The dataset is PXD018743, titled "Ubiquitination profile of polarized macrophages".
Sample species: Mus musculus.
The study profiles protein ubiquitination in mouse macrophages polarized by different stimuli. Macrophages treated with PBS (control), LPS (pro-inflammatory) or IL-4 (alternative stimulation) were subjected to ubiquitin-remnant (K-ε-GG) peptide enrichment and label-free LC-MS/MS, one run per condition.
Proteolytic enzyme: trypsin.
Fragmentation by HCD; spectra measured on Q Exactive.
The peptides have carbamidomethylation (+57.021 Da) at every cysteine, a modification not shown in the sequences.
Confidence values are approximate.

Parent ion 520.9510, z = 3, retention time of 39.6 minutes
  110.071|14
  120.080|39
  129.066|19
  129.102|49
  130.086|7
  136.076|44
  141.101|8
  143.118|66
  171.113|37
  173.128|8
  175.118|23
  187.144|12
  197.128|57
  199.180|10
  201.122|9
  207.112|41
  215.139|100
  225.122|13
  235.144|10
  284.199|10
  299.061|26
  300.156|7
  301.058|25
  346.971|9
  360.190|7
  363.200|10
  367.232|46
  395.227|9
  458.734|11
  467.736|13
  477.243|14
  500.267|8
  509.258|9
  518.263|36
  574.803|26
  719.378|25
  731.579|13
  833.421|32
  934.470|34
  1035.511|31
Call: EIGILTTNK[GG]NTSR (0.99)
PTMs: a diglycine remnant of ubiquitin on K9
Theoretical neutral mass: 1559.8267 Da
Precursor error: +2.8 ppm
Backbone bonds with an ion: 9 of 12
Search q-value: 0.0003
Observed mass: 1559.831 Da
Assigned peaks: 143.118 int(IG-CO) | 171.113 int(IG) | 175.118 y1 | 215.139 a2 | 225.122 b2-H2O | 284.199 int(IGI) | 300.156 b3 | 360.190 y5^2 | 363.200 y3 | 395.227 b4-H2O | 458.734 y7-H2O^2 | 467.736 y7^2 | 477.243 y4 | 509.258 y8-H2O^2 | 518.263 y8^2 | 574.803 y9^2 | 719.378 y5 | 833.421 y6 | 934.470 y7 | 1035.511 y8